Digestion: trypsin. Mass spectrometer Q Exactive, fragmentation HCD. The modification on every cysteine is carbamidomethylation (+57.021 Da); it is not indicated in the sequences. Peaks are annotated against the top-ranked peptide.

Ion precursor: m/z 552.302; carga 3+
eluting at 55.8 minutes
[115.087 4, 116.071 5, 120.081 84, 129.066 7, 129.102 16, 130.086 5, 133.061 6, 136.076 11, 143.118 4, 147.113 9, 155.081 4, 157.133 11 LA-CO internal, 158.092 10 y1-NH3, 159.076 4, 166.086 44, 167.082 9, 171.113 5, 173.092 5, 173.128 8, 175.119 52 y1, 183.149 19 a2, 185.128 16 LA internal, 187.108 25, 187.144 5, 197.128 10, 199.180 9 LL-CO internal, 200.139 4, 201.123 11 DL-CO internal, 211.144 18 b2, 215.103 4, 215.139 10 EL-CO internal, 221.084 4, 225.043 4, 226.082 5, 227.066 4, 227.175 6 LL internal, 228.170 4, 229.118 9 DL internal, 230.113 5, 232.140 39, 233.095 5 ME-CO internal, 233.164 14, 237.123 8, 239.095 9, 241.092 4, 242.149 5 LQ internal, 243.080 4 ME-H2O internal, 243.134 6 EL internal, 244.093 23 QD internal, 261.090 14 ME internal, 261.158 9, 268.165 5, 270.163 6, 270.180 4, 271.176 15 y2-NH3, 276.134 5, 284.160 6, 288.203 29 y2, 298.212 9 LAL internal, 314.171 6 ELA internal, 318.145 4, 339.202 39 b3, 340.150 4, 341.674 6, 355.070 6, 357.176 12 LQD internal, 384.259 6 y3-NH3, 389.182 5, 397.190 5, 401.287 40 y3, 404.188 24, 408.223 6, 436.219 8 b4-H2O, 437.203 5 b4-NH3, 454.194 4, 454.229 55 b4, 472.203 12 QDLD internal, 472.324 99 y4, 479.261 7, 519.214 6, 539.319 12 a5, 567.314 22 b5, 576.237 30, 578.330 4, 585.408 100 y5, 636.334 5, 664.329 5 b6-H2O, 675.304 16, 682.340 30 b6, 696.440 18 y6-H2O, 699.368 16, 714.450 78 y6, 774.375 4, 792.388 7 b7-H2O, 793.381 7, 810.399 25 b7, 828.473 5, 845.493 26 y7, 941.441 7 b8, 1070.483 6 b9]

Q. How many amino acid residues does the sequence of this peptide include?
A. Peptide length = 14 residues.

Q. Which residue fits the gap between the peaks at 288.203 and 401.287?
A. The step is 113.084; leucine or isoleucine (L/I) has residue mass 113.084 and matches it.

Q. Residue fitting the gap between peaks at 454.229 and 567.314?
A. Spacing 113.085 -> leucine or isoleucine (L/I), residue mass 113.084.

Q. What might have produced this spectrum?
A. PLQDLDQMELALLR (very high, 99%)

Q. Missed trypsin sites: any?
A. The peptide contains none.

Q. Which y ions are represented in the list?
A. y1, y2, y3, y4, y5, y6 and y7.